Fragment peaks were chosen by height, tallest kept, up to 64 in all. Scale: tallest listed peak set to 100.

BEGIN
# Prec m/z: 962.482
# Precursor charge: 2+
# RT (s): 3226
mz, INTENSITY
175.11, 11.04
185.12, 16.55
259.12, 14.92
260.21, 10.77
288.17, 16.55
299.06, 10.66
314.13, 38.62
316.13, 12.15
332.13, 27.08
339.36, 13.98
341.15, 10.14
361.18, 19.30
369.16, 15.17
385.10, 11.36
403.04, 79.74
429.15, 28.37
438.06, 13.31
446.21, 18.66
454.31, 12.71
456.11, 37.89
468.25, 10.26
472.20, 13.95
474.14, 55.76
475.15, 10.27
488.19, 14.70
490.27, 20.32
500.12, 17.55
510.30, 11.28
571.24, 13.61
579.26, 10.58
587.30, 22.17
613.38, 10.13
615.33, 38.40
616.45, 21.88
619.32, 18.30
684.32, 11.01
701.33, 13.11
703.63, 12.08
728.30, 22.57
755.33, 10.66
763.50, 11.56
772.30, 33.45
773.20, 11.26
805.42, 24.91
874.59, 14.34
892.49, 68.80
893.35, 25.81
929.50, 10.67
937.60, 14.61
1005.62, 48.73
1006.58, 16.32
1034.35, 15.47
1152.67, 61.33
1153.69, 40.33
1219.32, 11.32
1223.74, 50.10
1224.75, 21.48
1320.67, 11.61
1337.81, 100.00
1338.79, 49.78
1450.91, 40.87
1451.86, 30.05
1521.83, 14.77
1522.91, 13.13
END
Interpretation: N[+0.9840]SEAALNAFISSVEETLK
Assignment confidence: 98%
Modifications: deamidation on N1
Theoretical neutral mass: 1922.9473 Da
Cleavages seen: 12 of 17
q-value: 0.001
Source protein: Histone family protein DNA-binding protein (Ccel_2424, B8I5L8)
Precursor neutral mass: 1922.949 Da
Fragment ions:
175.11	a2
185.12	b2-18
314.13	b3-18
332.13	b3
361.18	y3
385.10	b4-18
403.04	b4
446.21	a5
456.11	b5-18
472.20	y4-18
474.14	b5
475.15	b5 iso1
490.27	y4
587.30	b6
619.32	y5
684.32	b7-17
701.33	b7
755.33	b8-17
772.30	b8
773.20	b8 iso1
805.42	y7
892.49	y8
893.35	y8 iso1
1005.62	y9
1006.58	y9 iso1
1152.67	y10
1153.69	y10 iso1
1223.74	y11
1224.75	y11 iso1
1320.67	y12-17
1337.81	y12
1338.79	y12 iso1
1450.91	y13
1451.86	y13 iso1
1521.83	y14
1522.91	y14 iso1

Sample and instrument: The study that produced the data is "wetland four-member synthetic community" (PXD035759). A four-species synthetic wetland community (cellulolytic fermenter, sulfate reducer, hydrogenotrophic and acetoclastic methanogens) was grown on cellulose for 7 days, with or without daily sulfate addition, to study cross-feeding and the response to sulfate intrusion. Sample conditions: organism: Ruminiclostridium cellulolyticum + Desulfovibrio vulgaris + Methanospirillum hungatei + Methanosaeta concilii; strain: H10 + Hildenborough + JF-1 + GP6; material: cells (quad-culture cell pellet); medium: modified VM medium with 10 g/L cellulose. Digestion of the proteins employed trypsin. Spectra were recorded on LTQ Orbitrap Elite using HCD fragmentation. MS2 resolution: low (0.5 m/z tolerance).